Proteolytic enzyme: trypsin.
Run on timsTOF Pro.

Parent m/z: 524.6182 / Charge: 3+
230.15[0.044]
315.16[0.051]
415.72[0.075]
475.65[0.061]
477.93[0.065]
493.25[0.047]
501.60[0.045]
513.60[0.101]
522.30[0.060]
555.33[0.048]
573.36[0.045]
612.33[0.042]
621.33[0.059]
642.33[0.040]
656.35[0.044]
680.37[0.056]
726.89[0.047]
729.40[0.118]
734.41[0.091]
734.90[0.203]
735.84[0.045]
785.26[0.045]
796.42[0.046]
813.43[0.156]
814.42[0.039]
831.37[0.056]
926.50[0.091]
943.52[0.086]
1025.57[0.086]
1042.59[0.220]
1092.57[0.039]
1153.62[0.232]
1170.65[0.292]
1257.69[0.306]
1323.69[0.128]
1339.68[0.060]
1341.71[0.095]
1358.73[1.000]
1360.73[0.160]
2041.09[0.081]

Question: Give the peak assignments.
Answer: {"y6²⁺": 415.72, "y7 +I": 943.52, "y8 +V": 1042.59, "y9 +Q": 1170.65, "y10 +S": 1257.69, "y11 +T": 1358.73, "y12²⁺ +V": 729.40, "b3 +NVT": 315.16, "y4-NH3": 555.33, "y7-NH3": 926.50, "y9-NH3": 1153.62, "y11-NH3": 1341.71}

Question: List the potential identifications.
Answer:
  NVTSQVIEELRQR (0.99)

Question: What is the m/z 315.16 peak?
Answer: The peak at m/z 315.16 is b3: the first 3 residues (NVT), charge 1+.

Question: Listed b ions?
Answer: b3.